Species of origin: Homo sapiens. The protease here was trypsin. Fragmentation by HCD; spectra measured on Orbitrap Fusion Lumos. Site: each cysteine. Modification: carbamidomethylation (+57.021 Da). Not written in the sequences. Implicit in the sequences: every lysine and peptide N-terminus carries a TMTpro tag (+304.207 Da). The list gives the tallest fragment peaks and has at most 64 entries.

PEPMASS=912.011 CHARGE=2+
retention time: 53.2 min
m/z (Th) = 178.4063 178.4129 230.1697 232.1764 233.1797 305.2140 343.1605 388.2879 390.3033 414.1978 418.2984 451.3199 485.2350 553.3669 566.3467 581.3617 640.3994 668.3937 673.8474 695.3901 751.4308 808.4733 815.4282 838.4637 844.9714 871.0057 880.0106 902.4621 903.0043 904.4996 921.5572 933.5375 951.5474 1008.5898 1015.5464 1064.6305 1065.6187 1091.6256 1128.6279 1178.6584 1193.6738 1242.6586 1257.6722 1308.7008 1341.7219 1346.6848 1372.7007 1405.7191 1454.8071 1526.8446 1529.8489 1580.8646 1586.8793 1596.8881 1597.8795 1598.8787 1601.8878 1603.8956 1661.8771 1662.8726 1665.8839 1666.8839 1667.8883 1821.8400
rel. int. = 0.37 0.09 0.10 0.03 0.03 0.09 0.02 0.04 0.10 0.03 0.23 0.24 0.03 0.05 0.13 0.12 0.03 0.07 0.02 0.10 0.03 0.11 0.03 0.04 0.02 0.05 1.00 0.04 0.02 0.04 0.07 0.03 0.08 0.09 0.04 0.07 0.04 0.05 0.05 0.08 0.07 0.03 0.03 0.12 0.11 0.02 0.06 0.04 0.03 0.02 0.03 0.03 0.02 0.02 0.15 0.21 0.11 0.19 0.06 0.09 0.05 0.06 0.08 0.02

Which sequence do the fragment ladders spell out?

For the precursor at m/z 912.011 in charge state 2+, the neutral mass is 1822.007 Da.

We read the y series from the C-terminus, starting from water plus a proton (19.018):
y1 451.3199: +432.3021 = K(+304.21)
y2 566.3467: +115.0268 = D
y3 695.3901: +129.0434 = E
y4 808.4733: +113.0832 = L/I
y5 921.5572: +113.0839 = L/I
y6 1008.5898: +87.0326 = S
y8 1242.6586: +234.0688 = a gap (could be M(+15.99) + S, in either order)
y9 1405.7191: +163.0605 = Y
Between the last y ion and the whole peptide (MH+): 417.30 = L/I with the terminal +304.21

For the b series, read from the N-terminus and start from a proton (1.007):
b1 418.2984: +417.2911 = L/I with the terminal +304.21
b2 581.3617: +163.0633 = Y
b3 668.3937: +87.0320 = S
b4 815.4282: +147.0345 = M(+15.99)
b5 902.4621: +87.0339 = S
b6 1015.5464: +113.0843 = L/I
b7 1128.6279: +113.0815 = L/I
b8 1257.6722: +129.0443 = E
b9 1372.7007: +115.0285 = D
The whole peptide (MH+ - H2O) lies 432.30 above the last b ion, matching K(+304.21)

It matches LYSM[+15.9949]SLLEDK, which is 1822.004 Da by calculation. The mass differences alone cannot distinguish L from I.

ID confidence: 0.99
Explained peaks: 451.3199 is y1+, 566.3467 is y2+, 695.3901 is y3+, 808.4733 is y4+, 921.5572 is y5+, 1008.5898 is y6+, 1242.6586 is y8+, 1405.7191 is y9+, 418.2984 is b1+, 581.3617 is b2+, 668.3937 is b3+, 815.4282 is b4+, 902.4621 is b5+, 1015.5464 is b6+, 1128.6279 is b7+, 1257.6722 is b8+, 1372.7007 is b9+, 1091.6256 is y7-CH4SO+, 1178.6584 is y8-CH4SO+, 1341.7219 is y9-CH4SO+, 751.4308 is b4-CH4SO+, 838.4637 is b5-CH4SO+, 951.5474 is b6-CH4SO+, 1064.6305 is b7-CH4SO+, 1193.6738 is b8-CH4SO+, 1308.7008 is b9-CH4SO+, 390.3033 is a1+, 553.3669 is a2+, 640.3994 is a3+, 880.0106 is precursor-CH4SO++, 903.0043 is precursor-H2O++, 305.2140 is intact tag